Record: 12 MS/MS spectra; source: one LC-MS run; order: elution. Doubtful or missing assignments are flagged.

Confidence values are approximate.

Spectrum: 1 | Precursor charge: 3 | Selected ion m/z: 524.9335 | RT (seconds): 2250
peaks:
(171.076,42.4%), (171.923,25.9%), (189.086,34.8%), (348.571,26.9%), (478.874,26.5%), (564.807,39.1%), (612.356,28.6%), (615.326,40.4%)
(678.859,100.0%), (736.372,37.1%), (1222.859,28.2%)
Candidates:
  TDDLDADGKRPIEK: 60%
  another sequence or form: 40%
Identified fragments: y10++ = 564.807, y12++ = 678.859, y13++ = 736.372, a2 = 189.086

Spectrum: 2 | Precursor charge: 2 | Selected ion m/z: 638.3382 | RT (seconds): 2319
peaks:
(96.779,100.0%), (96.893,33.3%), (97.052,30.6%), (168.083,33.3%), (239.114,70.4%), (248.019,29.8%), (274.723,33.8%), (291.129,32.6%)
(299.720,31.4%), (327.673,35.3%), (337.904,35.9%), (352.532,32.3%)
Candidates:
  THQIVTTQYGK: 60%
  another sequence or form: 40%
Identified fragments: b2 = 239.114

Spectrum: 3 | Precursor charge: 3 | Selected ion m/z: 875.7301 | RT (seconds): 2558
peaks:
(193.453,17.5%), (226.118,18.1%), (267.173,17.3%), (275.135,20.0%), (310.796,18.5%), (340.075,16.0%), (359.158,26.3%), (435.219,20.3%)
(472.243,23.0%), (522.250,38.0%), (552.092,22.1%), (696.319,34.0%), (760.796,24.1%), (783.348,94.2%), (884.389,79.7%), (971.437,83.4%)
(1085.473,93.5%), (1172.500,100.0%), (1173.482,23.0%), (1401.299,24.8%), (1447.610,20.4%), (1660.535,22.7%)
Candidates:
  DKDLKDTFNTSSTSNSTSSSSSNSK: 90%
Molecular formula: C103H169N31O49; Calculated mass: 2624.1685 Da; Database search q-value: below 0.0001
Identified fragments: y4 = 435.219, y5 = 522.250, y7 = 696.319, y8 = 783.348, y9 = 884.389, y10 = 971.437, y11 = 1085.473, y12 = 1172.500, y15 = 1447.610, b3 = 359.158, b4 = 472.243, b2-H2O = 226.118

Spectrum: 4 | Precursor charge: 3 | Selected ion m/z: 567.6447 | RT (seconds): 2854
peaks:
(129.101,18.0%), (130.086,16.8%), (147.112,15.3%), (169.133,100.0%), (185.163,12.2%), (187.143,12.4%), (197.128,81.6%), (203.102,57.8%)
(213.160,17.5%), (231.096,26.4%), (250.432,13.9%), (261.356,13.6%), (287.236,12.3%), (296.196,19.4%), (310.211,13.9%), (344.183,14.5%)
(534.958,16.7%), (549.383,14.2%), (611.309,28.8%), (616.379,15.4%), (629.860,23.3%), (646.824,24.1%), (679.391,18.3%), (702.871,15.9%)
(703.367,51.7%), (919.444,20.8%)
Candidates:
  VPVIAGTGSNNTKDSIK: 90%
Molecular formula: C72H125N21O26; Calculated mass: 1699.9105 Da; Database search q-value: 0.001
Identified fragments: y1 = 147.112, y12++ = 611.309, y13++ = 646.824, y14++ = 703.367, b2 = 197.128, b3 = 296.196, y1-H2O = 129.101, y1-NH3 = 130.086, a2 = 169.133, int(VI-CO) = 185.163, int(VI) = 213.160, int(PVI) = 310.211

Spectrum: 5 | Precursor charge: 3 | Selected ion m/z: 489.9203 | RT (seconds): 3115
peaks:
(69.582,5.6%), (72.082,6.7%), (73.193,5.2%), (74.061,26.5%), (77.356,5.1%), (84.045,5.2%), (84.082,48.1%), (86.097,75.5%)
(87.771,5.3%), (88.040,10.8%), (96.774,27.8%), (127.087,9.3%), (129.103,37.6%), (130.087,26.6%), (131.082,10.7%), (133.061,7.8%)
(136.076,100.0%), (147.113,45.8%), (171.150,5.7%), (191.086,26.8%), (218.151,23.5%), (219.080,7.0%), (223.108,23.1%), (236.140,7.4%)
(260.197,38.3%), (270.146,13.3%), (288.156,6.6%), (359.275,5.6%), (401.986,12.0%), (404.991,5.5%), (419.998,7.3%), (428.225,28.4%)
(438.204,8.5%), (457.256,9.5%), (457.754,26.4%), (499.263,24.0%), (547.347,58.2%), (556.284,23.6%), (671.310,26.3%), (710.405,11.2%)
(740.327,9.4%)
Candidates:
  ARAEAGDSYSSILK: 99%
Molecular formula: C62H102N18O23; Calculated mass: 1466.7365 Da; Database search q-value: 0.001
Identified fragments: y1 = 147.113, y1++ = 74.061, y2 = 260.197, y5 = 547.347, y6 = 710.405, b4 = 428.225, b5 = 499.263, b6 = 556.284, b7 = 671.310, y1-H2O = 129.103, y1-NH3 = 130.087, b8-H2O = 740.327, int(SSI-H2O) = 270.146, int(SSI) = 288.156, imm. E-H2O = 84.045, imm. K-NH3 = 84.082, imm. L/I = 86.097, imm. D = 88.040, imm. Y = 136.076

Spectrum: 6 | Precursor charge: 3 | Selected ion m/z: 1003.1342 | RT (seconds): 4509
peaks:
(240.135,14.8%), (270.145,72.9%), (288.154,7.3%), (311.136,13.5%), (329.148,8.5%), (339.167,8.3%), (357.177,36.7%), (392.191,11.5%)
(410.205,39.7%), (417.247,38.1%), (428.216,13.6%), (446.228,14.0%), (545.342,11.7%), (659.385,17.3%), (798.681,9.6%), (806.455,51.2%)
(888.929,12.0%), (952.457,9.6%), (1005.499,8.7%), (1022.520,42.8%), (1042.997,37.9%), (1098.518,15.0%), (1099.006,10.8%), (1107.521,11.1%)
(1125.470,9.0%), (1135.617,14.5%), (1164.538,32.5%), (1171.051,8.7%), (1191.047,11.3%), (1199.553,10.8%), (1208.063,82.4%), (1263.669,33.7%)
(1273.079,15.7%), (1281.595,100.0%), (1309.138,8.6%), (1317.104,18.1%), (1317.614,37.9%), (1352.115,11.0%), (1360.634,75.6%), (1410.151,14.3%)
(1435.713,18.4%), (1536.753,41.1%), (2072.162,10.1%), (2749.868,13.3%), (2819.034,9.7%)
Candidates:
  STVSAFSDQYQQETGDQLTDFNKGNVK: 99%
Molecular formula: C128H195N35O49; Calculated mass: 3006.3843 Da; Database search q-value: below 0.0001
Identified fragments: y4 = 417.247, y5 = 545.342, y6 = 659.385, y7 = 806.455, y9 = 1022.520, y10 = 1135.617, y11 = 1263.669, y13 = 1435.713, y14 = 1536.753, y18++ = 1042.997, y20++ = 1164.538, y21++ = 1208.063, y22++ = 1281.595, y23++ = 1317.104, y24++ = 1360.634, y25++ = 1410.151, b3 = 288.154, b5 = 446.228, y9-NH3 = 1005.499, y16-NH3++ = 888.929, y17-H2O++ = 952.457, y19-NH3++ = 1098.518, y21-NH3++ = 1199.553, y22-NH3++ = 1273.079, y24-NH3++ = 1352.115, b3-H2O = 270.145, b4-H2O = 357.177, b5-H2O = 428.216, y23++ iso1 = 1317.614

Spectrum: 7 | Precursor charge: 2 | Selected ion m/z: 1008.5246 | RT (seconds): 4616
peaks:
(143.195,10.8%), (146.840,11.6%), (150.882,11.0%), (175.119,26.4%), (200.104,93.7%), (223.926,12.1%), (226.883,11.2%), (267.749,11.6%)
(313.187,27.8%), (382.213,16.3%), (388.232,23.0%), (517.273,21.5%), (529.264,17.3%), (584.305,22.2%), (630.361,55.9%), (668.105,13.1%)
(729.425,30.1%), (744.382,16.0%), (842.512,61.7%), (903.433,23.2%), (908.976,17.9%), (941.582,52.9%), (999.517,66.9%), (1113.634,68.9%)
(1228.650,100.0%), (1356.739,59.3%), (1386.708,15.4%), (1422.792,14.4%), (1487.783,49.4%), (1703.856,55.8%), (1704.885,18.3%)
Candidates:
  AQISEMKDGDVLVLENVR: 99%
Molecular formula: C85H146N24O30S; Calculated mass: 2015.0357 Da; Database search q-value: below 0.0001
Identified fragments: y1 = 175.119, y3 = 388.232, y4 = 517.273, y5 = 630.361, y6 = 729.425, y7 = 842.512, y8 = 941.582, y10 = 1113.634, y11 = 1228.650, y12 = 1356.739, y13 = 1487.783, y15 = 1703.856, y16++ = 908.976, b2 = 200.104, b3 = 313.187, b5 = 529.264, b8 = 903.433, b13 = 1386.708, b4-H2O = 382.213, prec-H2O++ = 999.517

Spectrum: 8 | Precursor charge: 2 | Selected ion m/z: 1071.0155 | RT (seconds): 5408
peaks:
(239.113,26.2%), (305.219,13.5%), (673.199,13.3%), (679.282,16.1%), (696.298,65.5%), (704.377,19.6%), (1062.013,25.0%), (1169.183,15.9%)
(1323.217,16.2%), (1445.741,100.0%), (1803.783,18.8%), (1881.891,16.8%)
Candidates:
  HTVDNEPLSSLEDLTDEVK: 60%
  another sequence or form: 40%
Identified fragments: y6 = 704.377, y13 = 1445.741, b2 = 239.113, b6 = 696.298, b6-NH3 = 679.282, prec-H2O++ = 1062.013

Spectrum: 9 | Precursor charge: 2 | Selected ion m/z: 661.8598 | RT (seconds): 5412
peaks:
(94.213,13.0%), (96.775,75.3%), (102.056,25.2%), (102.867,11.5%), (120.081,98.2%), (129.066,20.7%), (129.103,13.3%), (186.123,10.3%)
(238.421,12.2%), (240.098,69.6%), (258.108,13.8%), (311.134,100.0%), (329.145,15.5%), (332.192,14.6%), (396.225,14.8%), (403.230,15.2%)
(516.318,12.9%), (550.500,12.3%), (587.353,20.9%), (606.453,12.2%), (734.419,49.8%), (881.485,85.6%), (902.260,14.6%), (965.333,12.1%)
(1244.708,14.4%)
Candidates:
  EQAIFFAIANAK: 99%
Molecular formula: C62H95N15O17; Calculated mass: 1321.7030 Da; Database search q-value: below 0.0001
Identified fragments: y3 = 332.192, y4 = 403.230, y5 = 516.318, y6 = 587.353, y7 = 734.419, y8 = 881.485, b2 = 258.108, b3 = 329.145, y1-H2O = 129.103, b2-H2O = 240.098, b3-H2O = 311.134, a1 = 102.056, imm. F = 120.081

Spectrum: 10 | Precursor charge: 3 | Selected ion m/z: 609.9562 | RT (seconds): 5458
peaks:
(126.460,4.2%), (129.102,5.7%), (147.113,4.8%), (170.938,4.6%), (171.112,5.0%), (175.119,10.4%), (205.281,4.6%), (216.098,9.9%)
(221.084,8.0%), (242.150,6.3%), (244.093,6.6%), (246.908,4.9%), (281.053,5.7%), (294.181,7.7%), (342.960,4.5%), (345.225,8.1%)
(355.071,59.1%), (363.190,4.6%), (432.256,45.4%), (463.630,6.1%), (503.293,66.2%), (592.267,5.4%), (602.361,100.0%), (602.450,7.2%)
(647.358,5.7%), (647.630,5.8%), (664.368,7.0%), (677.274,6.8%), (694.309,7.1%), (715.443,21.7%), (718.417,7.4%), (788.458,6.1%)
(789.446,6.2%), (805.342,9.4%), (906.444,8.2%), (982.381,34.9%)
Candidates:
  SQGADSSSFDMIVASGLR: 90%
Molecular formula: C75H122N22O29S; Calculated mass: 1826.8469 Da; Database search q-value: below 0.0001
Identified fragments: y1 = 175.119, y3 = 345.225, y4 = 432.256, y5 = 503.293, y6 = 602.361, y7 = 715.443, b2 = 216.098, b10 = 982.381, int(VA) = 171.112, int(GAD) = 244.093

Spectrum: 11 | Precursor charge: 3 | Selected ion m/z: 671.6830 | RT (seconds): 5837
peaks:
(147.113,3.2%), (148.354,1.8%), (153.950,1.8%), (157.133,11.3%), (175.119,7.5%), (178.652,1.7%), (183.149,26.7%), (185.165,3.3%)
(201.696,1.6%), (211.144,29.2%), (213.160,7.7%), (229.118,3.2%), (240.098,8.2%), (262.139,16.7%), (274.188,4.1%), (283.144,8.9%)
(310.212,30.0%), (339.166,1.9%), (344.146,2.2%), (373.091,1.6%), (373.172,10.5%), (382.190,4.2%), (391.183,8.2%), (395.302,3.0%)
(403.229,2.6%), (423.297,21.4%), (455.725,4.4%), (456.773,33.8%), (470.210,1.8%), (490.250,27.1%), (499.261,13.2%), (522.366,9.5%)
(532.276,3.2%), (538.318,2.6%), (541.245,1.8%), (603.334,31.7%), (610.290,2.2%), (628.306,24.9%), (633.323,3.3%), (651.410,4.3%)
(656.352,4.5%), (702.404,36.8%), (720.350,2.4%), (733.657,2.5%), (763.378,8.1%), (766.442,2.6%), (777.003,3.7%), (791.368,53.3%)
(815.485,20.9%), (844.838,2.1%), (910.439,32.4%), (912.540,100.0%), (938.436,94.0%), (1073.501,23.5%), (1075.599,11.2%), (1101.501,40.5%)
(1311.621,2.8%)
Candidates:
  IRNDEYFYPLVLVEDK: 99%
Molecular formula: C94H141N21O28; Calculated mass: 2012.0255 Da; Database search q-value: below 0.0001
Identified fragments: y1 = 147.113, y2 = 262.139, y3 = 391.183, y4 = 490.250, y5 = 603.334, y6 = 702.404, y7 = 815.485, y8 = 912.540, y8++ = 456.773, y9 = 1075.599, b4 = 499.261, b5 = 628.306, b6 = 791.368, b7 = 938.436, b8 = 1101.501, y3-H2O = 373.172, b5-H2O = 610.290, a6 = 763.378, a7 = 910.439, a8 = 1073.501, int(PL-CO) = 183.149, int(LV-CO) = 185.165, int(PL) = 211.144, int(LV) = 213.160, int(VE) = 229.118, int(PLV) = 310.212, int(VED) = 344.146, int(PLVL) = 423.297, int(PLVLV) = 522.366, int(PLVLVE) = 651.410

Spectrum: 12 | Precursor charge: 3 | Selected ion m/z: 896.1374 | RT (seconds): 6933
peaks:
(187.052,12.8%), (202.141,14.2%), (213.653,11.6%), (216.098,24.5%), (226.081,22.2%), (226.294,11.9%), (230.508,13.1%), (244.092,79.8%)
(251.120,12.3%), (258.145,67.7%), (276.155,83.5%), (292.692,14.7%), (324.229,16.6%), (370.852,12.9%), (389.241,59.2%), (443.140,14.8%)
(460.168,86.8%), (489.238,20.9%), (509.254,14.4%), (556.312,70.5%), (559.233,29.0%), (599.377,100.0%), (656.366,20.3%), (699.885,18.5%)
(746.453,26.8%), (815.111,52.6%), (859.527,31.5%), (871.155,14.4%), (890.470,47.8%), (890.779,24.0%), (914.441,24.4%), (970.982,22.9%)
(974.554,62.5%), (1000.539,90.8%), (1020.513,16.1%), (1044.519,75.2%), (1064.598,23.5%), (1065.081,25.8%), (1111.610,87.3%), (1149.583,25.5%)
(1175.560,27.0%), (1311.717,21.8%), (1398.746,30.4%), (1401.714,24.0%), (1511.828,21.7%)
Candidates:
  NETDVKPDYIISSLHDLFPILEK: 99%
Molecular formula: C123H192N28O39; Calculated mass: 2685.3901 Da; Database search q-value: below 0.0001
Identified fragments: y2 = 276.155, y3 = 389.241, y5 = 599.377, y6 = 746.453, y7 = 859.527, y8 = 974.554, y9 = 1111.610, y9++ = 556.312, y11 = 1311.717, y11++ = 656.366, y12 = 1398.746, y12++ = 699.885, y13 = 1511.828, y17++ = 1000.539, y18++ = 1064.598, y21+++ = 815.111, b2 = 244.092, b4 = 460.168, b5 = 559.233, b10 = 1175.560, b16++ = 914.441, b17++ = 970.982, b18++ = 1044.519, b20++ = 1149.583, y2-H2O = 258.145, b2-H2O = 226.081, b4-NH3 = 443.140, a2 = 216.098, prec-NH3+++ = 890.470, int(PIL) = 324.229

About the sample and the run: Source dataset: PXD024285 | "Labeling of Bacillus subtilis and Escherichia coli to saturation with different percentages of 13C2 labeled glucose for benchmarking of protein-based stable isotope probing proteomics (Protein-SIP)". The study covers Escherichia coli and Bacillus subtilis subsp. subtilis 6051-HGW. Conditions of this sample: strain: ATCC 6051; material: cells; medium: Bacillus minimal medium with glucose; treatment: glucose-2-13C labeling; dose: 0% 13C2 glucose (natural abundance). The proteins were cleaved with trypsin. Fragmentation: HCD; instrument: Q Exactive Plus.